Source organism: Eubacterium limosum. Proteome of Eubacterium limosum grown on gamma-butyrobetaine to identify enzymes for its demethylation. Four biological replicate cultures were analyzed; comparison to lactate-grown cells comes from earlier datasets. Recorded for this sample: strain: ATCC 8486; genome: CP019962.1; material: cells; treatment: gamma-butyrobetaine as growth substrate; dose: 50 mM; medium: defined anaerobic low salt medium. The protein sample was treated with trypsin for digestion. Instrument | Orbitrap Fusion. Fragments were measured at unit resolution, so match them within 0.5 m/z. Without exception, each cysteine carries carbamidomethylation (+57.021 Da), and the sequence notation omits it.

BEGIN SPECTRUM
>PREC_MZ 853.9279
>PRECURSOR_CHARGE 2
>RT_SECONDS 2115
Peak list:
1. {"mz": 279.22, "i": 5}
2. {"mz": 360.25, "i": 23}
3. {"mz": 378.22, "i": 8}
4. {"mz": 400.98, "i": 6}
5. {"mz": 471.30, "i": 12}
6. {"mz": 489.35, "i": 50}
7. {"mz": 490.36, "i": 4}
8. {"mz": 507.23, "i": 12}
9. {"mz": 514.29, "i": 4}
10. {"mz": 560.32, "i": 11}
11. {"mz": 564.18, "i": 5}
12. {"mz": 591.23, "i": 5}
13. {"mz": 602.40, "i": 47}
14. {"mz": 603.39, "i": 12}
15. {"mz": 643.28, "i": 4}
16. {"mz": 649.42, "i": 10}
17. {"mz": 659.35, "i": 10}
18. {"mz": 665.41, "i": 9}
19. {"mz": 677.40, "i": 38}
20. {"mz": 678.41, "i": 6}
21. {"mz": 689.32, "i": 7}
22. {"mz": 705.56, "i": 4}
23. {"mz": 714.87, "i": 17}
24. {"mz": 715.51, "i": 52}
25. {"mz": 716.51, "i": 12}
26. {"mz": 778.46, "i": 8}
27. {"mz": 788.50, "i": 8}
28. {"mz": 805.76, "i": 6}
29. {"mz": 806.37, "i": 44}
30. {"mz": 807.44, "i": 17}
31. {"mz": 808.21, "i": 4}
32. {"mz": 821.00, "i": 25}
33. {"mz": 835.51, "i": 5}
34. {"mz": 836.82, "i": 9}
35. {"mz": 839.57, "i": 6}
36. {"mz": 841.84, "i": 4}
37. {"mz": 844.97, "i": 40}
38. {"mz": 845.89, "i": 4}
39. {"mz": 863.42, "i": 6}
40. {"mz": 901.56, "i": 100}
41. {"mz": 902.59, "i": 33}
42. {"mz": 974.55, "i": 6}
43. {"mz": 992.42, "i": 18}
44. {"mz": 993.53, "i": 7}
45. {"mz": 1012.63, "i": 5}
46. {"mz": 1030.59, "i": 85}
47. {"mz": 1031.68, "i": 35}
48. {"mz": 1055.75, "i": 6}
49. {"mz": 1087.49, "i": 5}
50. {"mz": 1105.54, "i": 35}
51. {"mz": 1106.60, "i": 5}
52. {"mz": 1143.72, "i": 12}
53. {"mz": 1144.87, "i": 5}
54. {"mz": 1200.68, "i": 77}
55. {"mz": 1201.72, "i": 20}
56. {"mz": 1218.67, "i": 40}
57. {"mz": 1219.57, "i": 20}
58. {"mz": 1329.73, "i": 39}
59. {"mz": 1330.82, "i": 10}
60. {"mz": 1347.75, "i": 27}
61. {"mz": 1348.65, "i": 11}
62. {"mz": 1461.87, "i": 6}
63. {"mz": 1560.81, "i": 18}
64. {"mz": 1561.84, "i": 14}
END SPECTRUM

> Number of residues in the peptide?
It has 15 residues.

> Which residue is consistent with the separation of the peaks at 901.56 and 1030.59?
gap=129.03; residue=glutamate (E); residue mass=129.04

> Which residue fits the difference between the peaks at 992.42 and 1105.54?
Gap of 113.12 observed, consistent with residue mass 113.08 for leucine or isoleucine (L/I).

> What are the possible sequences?
  YDVEGLEGELLENVK	99%

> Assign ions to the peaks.
489.35 y4 | 602.40 y5 +L | 715.51 y6 +L | 901.56 y8 +GE | 1030.59 y9 +E | 1143.72 y10 +L | 1200.68 y11 +G | 1329.73 y12 +E | 665.41 y12^2+ | 714.87 y13^2+ +V | 279.22 b2 +YD | 378.22 b3 +V | 507.23 b4 +E | 564.18 b5 +G | 677.40 b6 +L | 806.37 b7 +E | 863.42 b8 +G | 992.42 b9 +E | 1105.54 b10 +L | 1218.67 b11 +L | 1347.75 b12 +E | 1461.87 b13 +N | 1560.81 b14 +V | 471.30 y4-H2O | 1012.63 y9-H2O | 659.35 b6-H2O | 788.50 b7-H2O | 974.55 b9-H2O | 1087.49 b10-H2O | 649.42 a6 | 778.46 a7 | 835.51 a8 | 360.25 y3 or b3-H2O | 844.97 parent-H2O^2+ | 490.36 y4 isotope | 603.39 y5 isotope | 678.41 b6 isotope | 716.51 y6 isotope | 807.44 b7 isotope | 902.59 y8 isotope | 993.53 b9 isotope | 1031.68 y9 isotope | 1106.60 b10 isotope | 1144.87 y10 isotope | 1201.72 y11 isotope | 1219.57 b11 isotope | 1330.82 y12 isotope | 1348.65 b12 isotope | 1561.84 b14 isotope

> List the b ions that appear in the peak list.
b2, b3, b4, b5, b6, b7, b8, b9, b10, b11, b12, b13 and b14.